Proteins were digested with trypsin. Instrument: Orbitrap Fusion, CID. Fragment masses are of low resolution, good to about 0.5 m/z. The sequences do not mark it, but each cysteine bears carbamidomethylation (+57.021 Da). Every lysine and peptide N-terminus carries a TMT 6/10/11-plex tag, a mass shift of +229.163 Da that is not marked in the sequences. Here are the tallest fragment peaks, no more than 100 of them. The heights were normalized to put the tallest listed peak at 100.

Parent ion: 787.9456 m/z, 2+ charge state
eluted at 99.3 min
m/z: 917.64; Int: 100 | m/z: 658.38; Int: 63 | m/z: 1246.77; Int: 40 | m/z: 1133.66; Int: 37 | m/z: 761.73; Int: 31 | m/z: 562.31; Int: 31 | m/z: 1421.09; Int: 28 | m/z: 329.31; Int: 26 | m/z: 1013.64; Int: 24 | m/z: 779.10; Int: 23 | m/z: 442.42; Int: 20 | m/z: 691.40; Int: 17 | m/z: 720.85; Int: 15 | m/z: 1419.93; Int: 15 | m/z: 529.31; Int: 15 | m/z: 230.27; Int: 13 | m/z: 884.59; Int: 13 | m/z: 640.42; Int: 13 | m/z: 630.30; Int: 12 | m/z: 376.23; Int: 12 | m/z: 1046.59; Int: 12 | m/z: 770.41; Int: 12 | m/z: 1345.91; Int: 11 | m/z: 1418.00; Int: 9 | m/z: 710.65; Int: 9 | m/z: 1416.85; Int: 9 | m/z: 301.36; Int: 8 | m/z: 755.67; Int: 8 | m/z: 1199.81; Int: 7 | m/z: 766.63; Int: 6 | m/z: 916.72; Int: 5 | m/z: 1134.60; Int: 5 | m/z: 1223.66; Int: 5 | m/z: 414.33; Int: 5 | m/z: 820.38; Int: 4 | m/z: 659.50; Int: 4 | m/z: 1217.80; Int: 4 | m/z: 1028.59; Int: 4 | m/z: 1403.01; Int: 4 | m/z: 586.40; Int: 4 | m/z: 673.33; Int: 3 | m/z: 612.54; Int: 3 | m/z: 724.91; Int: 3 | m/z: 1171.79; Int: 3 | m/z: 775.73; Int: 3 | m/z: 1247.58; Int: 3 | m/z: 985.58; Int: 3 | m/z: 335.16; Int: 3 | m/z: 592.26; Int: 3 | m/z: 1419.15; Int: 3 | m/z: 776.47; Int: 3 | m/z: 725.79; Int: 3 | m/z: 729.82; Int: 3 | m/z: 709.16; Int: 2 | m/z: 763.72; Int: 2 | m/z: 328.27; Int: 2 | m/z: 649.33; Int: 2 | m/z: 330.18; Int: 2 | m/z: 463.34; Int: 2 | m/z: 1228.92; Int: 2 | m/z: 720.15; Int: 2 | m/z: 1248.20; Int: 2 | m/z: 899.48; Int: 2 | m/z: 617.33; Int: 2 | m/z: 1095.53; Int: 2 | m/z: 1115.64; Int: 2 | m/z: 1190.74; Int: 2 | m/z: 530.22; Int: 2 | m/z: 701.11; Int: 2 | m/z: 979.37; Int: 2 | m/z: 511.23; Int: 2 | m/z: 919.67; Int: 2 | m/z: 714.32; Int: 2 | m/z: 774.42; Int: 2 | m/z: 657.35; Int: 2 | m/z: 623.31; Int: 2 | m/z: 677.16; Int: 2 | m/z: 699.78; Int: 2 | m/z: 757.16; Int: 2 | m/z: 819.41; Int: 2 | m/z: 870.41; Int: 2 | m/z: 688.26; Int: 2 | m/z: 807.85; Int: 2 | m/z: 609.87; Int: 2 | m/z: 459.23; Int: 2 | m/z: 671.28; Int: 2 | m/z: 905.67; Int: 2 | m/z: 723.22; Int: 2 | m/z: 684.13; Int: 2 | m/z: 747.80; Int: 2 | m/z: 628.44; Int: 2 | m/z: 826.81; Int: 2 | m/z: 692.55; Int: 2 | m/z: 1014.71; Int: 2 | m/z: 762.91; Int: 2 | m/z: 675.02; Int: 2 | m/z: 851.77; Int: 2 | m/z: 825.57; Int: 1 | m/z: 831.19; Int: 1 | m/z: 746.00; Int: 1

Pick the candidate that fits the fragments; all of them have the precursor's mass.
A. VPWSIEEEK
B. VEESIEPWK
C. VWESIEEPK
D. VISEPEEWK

It is D, VISEPEEWK.

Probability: 99%
Fragment annotation: 376.23 -> y1 +K, 562.31 -> y2 +W, 691.40 -> y3 +E, 820.38 -> y4 +E, 917.64 -> y5 +P, 1046.59 -> y6 +E, 1133.66 -> y7 +S, 1246.77 -> y8 +I, 329.31 -> b1 +V, 442.42 -> b2 +I, 529.31 -> b3 +S, 658.38 -> b4 +E, 755.67 -> b5 +P, 884.59 -> b6 +E, 1013.64 -> b7 +E, 1199.81 -> b8 +W, 673.33 -> y3-H2O, 899.48 -> y5-H2O, 1028.59 -> y6-H2O, 1115.64 -> y7-H2O, 640.42 -> b4-H2O, 301.36 -> a1, 414.33 -> a2, 985.58 -> a7, 779.10 -> prec-H2O++, 530.22 -> b3 isotope, 659.50 -> b4 isotope, 692.55 -> y3 isotope, 1014.71 -> b7 isotope, 1134.60 -> y7 isotope, 1247.58 -> y8 isotope